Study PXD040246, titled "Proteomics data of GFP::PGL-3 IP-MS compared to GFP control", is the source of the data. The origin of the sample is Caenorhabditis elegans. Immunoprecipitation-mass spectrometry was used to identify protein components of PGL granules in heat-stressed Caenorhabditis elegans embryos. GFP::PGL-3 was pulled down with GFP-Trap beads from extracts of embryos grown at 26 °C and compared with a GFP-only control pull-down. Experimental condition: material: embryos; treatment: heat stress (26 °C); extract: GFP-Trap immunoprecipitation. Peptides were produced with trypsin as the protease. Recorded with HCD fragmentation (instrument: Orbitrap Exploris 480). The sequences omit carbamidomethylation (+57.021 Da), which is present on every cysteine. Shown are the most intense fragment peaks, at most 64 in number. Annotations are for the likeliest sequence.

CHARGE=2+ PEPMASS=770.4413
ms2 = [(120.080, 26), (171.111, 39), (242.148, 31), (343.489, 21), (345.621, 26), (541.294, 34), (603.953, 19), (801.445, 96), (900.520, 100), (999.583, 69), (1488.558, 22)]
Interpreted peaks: y_7 = 801.445, y_8 +V = 900.520, y_9 +V = 999.583, b_2 +VA = 171.111, b_3 +A = 242.148, b_6 +ADL = 541.294
Peptide candidates:
1. VAAADLVVPTIDTVR | 90%
Explained intensity: 76% | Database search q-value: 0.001 | Protein's organism: Caenorhabditis elegans | Neutral mass: 1538.868 Da